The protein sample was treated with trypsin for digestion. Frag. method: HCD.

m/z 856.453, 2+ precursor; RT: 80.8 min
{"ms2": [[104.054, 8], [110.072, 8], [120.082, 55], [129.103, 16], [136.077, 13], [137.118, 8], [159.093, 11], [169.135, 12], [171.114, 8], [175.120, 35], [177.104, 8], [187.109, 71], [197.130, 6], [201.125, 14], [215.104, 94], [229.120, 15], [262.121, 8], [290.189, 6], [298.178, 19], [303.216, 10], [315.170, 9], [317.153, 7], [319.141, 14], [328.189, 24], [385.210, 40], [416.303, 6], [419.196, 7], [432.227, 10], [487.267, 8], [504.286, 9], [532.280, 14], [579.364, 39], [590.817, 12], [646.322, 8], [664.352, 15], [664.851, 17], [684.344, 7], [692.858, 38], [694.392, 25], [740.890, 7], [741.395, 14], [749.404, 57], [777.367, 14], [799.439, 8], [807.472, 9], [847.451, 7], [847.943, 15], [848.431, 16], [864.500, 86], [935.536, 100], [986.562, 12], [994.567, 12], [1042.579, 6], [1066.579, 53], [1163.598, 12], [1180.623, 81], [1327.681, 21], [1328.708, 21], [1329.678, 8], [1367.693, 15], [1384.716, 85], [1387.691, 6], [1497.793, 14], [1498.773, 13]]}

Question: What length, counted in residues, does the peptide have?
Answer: 15 residues long.

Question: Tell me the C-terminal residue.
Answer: R, arginine.

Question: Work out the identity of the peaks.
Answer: y1 at 175.12, y2 at 303.22, y3 at 416.30, y4 at 579.36, y5 at 694.39, y6 at 807.47, y7 at 864.50, y8 at 935.54, y9 at 1066.58, y10 at 1180.62, y10^2 at 590.82, y11 at 1327.68, y11^2 at 664.35, y12 at 1384.72, y12^2 at 692.86, y13 at 1497.79, y13^2 at 749.40, b2 at 215.10, b3 at 328.19, b4 at 385.21, b5 at 532.28, b6 at 646.32, b7 at 777.37, y10-17 at 1163.60, y12-17 at 1367.69, y12-17^2 at 684.34, y13-17^2 at 740.89, a2 at 187.11, a5 at 504.29, precursor-18^2 at 847.45, precursor-17^2 at 847.94, internal-IG at 171.11, internal-LD-28 at 201.13, internal-LD at 229.12, internal-FN at 262.12, internal-GFN at 319.14, internal-IGFN at 432.23, imm(M) at 104.05, imm(F) at 120.08, imm(Y) at 136.08, y11^2 iso1 at 664.85

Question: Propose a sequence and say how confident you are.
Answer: DVIGFNMAGLDYLKR
Confidence in the match: very high

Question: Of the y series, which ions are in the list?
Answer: y1, y2, y3, y4, y5, y6, y7, y8, y9, y10, y11, y12 and y13.

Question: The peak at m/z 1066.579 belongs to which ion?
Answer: The peak at m/z 1066.579 is assigned to y9, which represents the last 9 residues (MAGLDYLKR), charge 1+.

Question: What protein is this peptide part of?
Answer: WD repeat-containing protein 3 (WDR3, Q9UNX4), residues 893 to 907.